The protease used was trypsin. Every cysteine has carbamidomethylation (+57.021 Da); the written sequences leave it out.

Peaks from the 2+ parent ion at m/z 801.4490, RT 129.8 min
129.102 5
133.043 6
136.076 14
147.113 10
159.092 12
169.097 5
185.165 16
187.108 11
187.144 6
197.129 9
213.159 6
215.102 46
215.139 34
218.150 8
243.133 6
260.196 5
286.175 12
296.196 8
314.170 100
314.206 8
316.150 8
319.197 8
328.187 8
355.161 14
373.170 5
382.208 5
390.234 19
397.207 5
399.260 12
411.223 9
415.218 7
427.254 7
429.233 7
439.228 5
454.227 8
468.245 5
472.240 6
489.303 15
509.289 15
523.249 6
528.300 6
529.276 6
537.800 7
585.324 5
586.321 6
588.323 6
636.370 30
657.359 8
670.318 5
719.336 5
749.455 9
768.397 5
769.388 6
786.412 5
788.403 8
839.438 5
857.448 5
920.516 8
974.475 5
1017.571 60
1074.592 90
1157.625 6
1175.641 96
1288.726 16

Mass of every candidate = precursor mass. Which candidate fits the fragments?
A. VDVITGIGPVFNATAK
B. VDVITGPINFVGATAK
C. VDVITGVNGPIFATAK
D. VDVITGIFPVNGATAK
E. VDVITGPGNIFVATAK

Select E (VDVITGPGNIFVATAK).

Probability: 0.99
Peaks accounted for: 129.10 [y1-H2O]; 147.11 [y1]; 185.17 [int VI-CO]; 187.11 [a2]; 187.14 [int IT-CO]; 197.13 [int IT-H2O]; 213.16 [int VI]; 215.10 [b2]; 215.14 [int IT]; 218.15 [y2]; 286.18 [a3]; 296.20 [int VIT-H2O]; 314.17 [b3]; 314.21 [int VIT]; 319.20 [y3]; 328.19 [int DVI]; 382.21 [int PGNI]; 390.23 [y4]; 399.26 [a4]; 427.25 [b4]; 429.23 [int DVIT]; 489.30 [y5]; 509.29 [y10^2]; 528.30 [b5]; 529.28 [int PGNIF]; 537.80 [y11^2]; 585.32 [b6]; 588.32 [y12^2]; 636.37 [y6]; 749.46 [y7]; 920.52 [y9]; 1017.57 [y10]; 1074.59 [y11]; 1157.63 [y12-H2O]; 1175.64 [y12]; 1288.73 [y13]
Probable second peptide in the scan: ELVEEHPMCSGCWMAYYIK, 3+, precursor 801.68. Ions: 243.13 [b2]; 260.20 [y2]; 586.32 [y4]; 657.36 [y5]; 788.40 [y6]; 974.48 [y7]